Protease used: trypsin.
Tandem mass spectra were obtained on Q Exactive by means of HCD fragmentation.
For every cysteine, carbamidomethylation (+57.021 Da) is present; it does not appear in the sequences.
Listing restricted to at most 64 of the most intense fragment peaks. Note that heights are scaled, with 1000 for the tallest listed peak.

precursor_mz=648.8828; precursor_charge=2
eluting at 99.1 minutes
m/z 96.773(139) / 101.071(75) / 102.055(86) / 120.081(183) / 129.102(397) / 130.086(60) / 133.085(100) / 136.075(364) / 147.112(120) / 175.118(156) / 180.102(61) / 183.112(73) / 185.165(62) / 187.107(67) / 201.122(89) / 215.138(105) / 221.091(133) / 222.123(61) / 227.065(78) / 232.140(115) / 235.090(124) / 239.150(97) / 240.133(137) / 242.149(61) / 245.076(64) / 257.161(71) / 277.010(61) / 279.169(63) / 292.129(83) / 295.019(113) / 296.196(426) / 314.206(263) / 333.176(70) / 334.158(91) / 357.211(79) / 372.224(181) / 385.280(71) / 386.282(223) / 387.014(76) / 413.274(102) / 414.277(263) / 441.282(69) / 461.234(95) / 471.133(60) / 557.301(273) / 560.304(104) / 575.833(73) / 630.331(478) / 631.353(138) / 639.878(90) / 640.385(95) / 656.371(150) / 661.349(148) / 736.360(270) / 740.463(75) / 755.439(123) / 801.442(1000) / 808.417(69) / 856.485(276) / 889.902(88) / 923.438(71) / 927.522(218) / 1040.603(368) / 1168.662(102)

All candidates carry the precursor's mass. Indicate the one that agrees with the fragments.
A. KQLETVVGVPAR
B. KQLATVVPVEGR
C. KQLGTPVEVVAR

Answer B: KQLATVVPVEGR. b and y ions matched in the spectrum: 5 for A, 12 for B and 5 for C.

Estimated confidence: secure, 99%
Explained peaks: y1 +R = 175.118, y2 +G = 232.140, y5 +PVE = 557.301, y6 +V = 656.371, y7 +V = 755.439, y8 +T = 856.485, y9 +A = 927.522, y10 +L = 1040.603, y11 +Q = 1168.662, b2 +KQ = 257.161, b4 +LA = 441.282, b7 +TVV = 740.463, y11-H2O++ = 575.833, b2-H2O = 239.150, b2-NH3 = 240.133, prec-H2O++ = 639.878, internal VVP = 296.196, Imm-Q = 101.071, Imm-E = 102.055, prec-H2O++ isotope = 640.385